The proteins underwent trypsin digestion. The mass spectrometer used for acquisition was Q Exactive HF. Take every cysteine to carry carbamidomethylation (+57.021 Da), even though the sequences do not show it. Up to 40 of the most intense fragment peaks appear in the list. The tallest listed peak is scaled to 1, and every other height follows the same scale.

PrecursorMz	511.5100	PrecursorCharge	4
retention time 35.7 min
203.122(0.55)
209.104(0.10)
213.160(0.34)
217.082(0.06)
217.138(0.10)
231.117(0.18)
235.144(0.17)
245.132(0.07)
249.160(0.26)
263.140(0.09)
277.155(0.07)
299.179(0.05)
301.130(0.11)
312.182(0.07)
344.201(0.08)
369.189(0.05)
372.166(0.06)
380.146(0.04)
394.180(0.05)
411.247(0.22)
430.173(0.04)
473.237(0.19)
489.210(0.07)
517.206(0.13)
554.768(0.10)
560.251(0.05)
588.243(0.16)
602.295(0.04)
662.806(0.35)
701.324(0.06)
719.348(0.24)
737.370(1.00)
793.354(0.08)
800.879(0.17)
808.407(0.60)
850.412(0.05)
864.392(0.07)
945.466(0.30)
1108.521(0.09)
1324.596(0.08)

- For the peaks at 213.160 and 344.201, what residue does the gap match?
  With a residue mass of 131.040, methionine (M) matches the gap of 131.041.

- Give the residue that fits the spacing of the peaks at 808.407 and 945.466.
  Spacing 137.059 -> histidine (H), residue mass 137.059.

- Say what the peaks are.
  312.182 = y2 +HR, 411.247 = y3 +V, 737.370 = y6 +PND, 369.189 = y6++, 808.407 = y7 +A, 945.466 = y8 +H, 473.237 = y8++, 1108.521 = y9 +Y, 554.768 = y9++, 1324.596 = y11 +SE, 662.806 = y11++, 719.348 = y12++ +I, 800.879 = y13++ +Y, 850.412 = y14++ +V, 213.160 = b2 +VL, 344.201 = b3 +M, 203.122 = internal MV-CO, 209.104 = internal HA, 217.082 = internal SE, 217.138 = internal LM-CO, 231.117 = internal MV, 235.144 = internal VY-CO, 245.132 = internal LM, 249.160 = internal YI-CO, 263.140 = internal VY, 277.155 = internal YI, 301.130 = internal YH, 372.166 = internal YHA, 380.146 = internal SEY, 394.180 = internal MVY, 430.173 = internal EYH, 517.206 = internal SEYH

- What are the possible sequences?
  * VLMVYISEYHAPNDVHR (confidence 0.99)

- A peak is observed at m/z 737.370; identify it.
  The peak at m/z 737.370 comes from y6, that is, the last 6 residues (PNDVHR), charge 1+.

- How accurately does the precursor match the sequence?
  Compared with the calculated m/z (511.5084), the error amounts to +3.2 ppm.

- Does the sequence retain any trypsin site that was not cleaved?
  No.